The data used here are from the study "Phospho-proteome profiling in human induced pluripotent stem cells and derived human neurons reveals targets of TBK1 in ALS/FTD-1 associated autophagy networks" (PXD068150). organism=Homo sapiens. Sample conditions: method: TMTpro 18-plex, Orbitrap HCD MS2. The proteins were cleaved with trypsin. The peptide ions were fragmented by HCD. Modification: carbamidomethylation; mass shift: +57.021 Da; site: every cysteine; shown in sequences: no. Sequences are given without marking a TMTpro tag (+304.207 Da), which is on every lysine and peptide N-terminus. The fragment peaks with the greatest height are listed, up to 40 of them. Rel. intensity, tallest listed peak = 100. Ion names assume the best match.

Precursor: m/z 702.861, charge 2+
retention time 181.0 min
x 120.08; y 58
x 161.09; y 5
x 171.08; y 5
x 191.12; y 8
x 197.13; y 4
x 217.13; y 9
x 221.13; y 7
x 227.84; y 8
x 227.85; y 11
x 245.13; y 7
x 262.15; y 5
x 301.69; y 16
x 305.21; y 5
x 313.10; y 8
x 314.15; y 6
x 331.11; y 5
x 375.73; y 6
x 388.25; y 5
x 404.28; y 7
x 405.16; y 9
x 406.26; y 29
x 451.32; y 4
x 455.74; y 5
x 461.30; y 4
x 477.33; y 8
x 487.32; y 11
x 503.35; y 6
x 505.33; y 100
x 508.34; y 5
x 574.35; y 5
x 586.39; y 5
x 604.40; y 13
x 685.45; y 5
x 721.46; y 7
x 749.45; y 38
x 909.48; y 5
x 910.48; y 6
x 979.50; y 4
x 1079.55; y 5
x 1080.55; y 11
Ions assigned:
ion	m/z
y2 +AA	161.09
b1 +T	406.26
b2 +V	505.33
b4 +PF	749.45
b5 +C	909.48
b2-H2O	487.32
b7-H2O	1079.55
a2	477.33
a4	721.46
VP internal	197.13
PF-CO internal	217.13
PF internal	245.13
PFC internal	405.16
F immonium	120.08
tag ion	305.21
Candidate: TVPFCSTFAA
Conf.: confident
Cleavages seen: 5 of 9
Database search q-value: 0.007
Organism: Homo sapiens
Peptide ends: one end was not made by the enzyme
Order not fixed by the main ion series: P3-F4, S6-F8